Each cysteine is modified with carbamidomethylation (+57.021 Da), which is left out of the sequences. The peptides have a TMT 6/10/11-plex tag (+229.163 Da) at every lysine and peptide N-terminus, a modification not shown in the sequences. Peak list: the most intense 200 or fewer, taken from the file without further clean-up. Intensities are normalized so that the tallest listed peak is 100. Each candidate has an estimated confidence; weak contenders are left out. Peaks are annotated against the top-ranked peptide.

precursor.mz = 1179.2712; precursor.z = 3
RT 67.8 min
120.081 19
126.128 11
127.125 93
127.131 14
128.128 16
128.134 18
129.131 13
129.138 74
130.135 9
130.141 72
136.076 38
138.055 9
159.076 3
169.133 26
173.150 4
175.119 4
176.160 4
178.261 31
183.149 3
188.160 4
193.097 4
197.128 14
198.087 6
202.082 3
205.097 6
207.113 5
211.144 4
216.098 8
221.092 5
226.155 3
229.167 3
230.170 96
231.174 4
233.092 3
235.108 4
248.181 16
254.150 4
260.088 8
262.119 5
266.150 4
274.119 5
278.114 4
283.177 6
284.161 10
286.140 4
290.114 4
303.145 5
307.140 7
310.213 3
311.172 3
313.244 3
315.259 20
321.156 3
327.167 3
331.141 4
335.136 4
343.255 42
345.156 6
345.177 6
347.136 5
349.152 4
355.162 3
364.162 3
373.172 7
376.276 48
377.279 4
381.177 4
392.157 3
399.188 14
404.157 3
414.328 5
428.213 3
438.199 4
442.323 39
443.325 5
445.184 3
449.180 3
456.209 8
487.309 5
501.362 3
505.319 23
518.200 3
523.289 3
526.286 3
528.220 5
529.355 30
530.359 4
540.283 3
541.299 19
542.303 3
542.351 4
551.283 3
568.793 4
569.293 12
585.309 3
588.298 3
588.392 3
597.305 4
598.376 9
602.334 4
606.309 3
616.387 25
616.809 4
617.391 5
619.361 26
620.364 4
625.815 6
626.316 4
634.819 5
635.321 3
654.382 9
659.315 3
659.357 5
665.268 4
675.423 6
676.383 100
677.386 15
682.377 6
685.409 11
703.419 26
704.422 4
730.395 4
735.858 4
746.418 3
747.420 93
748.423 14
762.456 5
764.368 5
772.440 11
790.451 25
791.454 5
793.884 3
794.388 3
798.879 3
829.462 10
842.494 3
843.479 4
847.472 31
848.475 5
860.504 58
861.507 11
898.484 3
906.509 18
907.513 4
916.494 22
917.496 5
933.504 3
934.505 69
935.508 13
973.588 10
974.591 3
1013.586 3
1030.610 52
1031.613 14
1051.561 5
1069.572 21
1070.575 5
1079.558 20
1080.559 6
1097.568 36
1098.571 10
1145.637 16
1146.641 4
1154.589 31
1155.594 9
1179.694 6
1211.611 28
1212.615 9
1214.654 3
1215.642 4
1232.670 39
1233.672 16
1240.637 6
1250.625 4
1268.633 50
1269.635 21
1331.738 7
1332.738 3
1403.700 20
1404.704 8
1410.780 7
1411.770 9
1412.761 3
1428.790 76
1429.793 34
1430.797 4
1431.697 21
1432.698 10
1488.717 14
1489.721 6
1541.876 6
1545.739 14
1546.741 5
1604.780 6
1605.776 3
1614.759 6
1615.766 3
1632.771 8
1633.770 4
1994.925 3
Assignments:
* 376.276 = y1 +K
* 505.319 = y2 +E
* 619.361 = y3 +N
* 676.383 = y4 +G
* 747.420 = y5 +A
* 860.504 = y6 +L
* 973.588 = y7 +L
* 1030.610 = y8 +G
* 1145.637 = y9 +D
* 1232.670 = y10 +S
* 1331.738 = y11 +V
* 1428.790 = y12 +P
* 1541.876 = y13 +L
* 343.255 = b1 +I
* 442.323 = b2 +V
* 529.355 = b3 +S
* 616.387 = b4 +S
* 703.419 = b5 +S
* 790.451 = b6 +S
* 847.472 = b7 +G
* 934.505 = b8 +S
* 1097.568 = b9 +Y
* 1154.589 = b10 +G
* 1211.611 = b11 +G
* 1268.633 = b12 +G
* 1431.697 = b13 +Y
* 1488.717 = b14 +G
* 1545.739 = b15 +G
* 1632.771 = b16 +S
* 1994.925 = b20
* 487.309 = y2-H2O
* 602.334 = y3-NH3
* 659.357 = y4-NH3
* 730.395 = y5-NH3
* 842.494 = y6-H2O
* 843.479 = y6-NH3
* 1013.586 = y8-NH3
* 1214.654 = y10-H2O
* 1215.642 = y10-NH3
* 1410.780 = y12-H2O
* 1411.770 = y12-NH3
* 598.376 = b4-H2O
* 685.409 = b5-H2O
* 772.440 = b6-H2O
* 829.462 = b7-H2O
* 916.494 = b8-H2O
* 1079.558 = b9-H2O
* 1250.625 = b12-H2O
* 1614.759 = b16-H2O
* 315.259 = a1
* 414.328 = a2
* 501.362 = a3
* 588.392 = a4
* 675.423 = a5
* 762.456 = a6
* 906.509 = a8
* 1069.572 = a9
* 1240.637 = a12
* 1403.700 = a13
* 1604.780 = a16
* 159.076 = int GT
* 169.133 = int PV-CO
* 183.149 = int LP-CO
* 193.097 = int YG-CO
* 197.128 = int PV
* 198.087 = int GGT-H2O
* 202.082 = int GGS
* 205.097 = int FG
* 207.113 = int SF-CO
* 211.144 = int LP
* 216.098 = int GGT
* 221.092 = int YG
* 235.108 = int SF
* 260.088 = int SDG
* 262.119 = int FGG
* 266.150 = int PVS-H2O
* 278.114 = int YGG
* 284.161 = int PVS
* 286.140 = int DGL
* 310.213 = int LPV
* 335.136 = int YGGG
* 349.152 = int GGSF
* 373.172 = int SDGL
* 399.188 = int PVSD
* 456.209 = int PVSDG
* 569.293 = int PVSDGL
* 120.081 = immonium F
* 136.076 = immonium Y
* 230.170 = intact tag
* 126.128 = reporter
* 127.125 = reporter
* 127.131 = reporter
* 128.128 = reporter
* 128.134 = reporter
* 129.131 = reporter
* 129.138 = reporter
* 130.135 = reporter
* 130.141 = reporter
* 231.174 = intact tag isotope
* 377.279 = y1 isotope
* 443.325 = b2 isotope
* 530.359 = b3 isotope
* 617.391 = b4 isotope
* 620.364 = y3 isotope
* 677.386 = y4 isotope
* 704.422 = b5 isotope
* 748.423 = y5 isotope
* 791.454 = b6 isotope
* 848.475 = b7 isotope
* 861.507 = y6 isotope
* 907.513 = a8 isotope
* 917.496 = b8-H2O isotope
* 935.508 = b8 isotope
* 974.591 = y7 isotope
* 1031.613 = y8 isotope
* 1070.575 = a9 isotope
* 1080.559 = b9-H2O isotope
* 1098.571 = b9 isotope
* 1146.641 = y9 isotope
* 1155.594 = b10 isotope
* 1212.615 = b11 isotope
* 1233.672 = y10 isotope
* 1269.635 = b12 isotope
* 1332.738 = y11 isotope
* 1404.704 = a13 isotope
* 1412.761 = y12-NH3 isotope
* 1429.793 = y12 isotope
* 1430.797 = y12 2nd isotope
* 1432.698 = b13 isotope
* 1489.721 = b14 isotope
* 1546.741 = b15 isotope
* 1605.776 = a16 isotope
* 1615.766 = b16-H2O isotope
* 1633.770 = b16 isotope
Top candidate: IVSSSSGSYGGGYGGSFGGTLPVSDGLLAGNEK (firm, 99%)
Modifications: only the fixed ones
Molecular formula: C149[13C]8H245N37[15N]2O53
Calculated mass: 3534.7884 Da
Error: +1.0 ppm
Matched intensity: 88%
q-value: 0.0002
Taxon: Cricetulus griseus
Order taken from the database: F17-T20

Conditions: Material from Cricetulus griseus was analysed. Digestion of the proteins employed trypsin. Mass spectrometer: Orbitrap Fusion Lumos. Fragmentation method: HCD.